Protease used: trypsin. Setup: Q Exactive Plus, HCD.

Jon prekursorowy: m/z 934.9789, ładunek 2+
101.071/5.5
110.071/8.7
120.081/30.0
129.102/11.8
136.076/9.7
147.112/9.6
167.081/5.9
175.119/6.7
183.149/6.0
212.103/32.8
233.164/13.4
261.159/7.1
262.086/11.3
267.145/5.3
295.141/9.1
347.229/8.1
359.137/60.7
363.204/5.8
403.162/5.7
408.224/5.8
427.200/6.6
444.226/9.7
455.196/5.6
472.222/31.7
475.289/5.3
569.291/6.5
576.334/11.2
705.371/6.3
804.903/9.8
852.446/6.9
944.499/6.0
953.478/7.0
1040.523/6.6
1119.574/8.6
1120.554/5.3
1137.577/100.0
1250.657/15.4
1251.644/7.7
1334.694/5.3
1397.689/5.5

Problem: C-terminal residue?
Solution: The residue is lysine (K).

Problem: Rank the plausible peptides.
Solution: LFPNM[Oxidation]LPSTFETQSLK [secure]

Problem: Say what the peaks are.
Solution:
147.112: y1
347.229: y3
475.289: y4
576.334: y5
705.371: y6
852.446: y7
953.478: y8
1040.523: y9
1137.577: y10
569.291: y10^2
1250.657: y11
1397.689: y12
804.903: y14^2
261.159: b2
129.102: y1-H2O
1119.574: y10-H2O
1120.554: y10-NH3
233.164: a2
212.103: int. PN
262.086: int. NM[Oxidation]
359.137: int. PNM[Oxidation]
472.222: int. PNM[Oxidation]L
101.071: Imm-Q
120.081: Imm-F

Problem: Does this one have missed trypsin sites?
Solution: Missed sites: 0.

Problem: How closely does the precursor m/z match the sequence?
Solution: That is an error of +2.3 ppm, since the calculated m/z is 934.9768.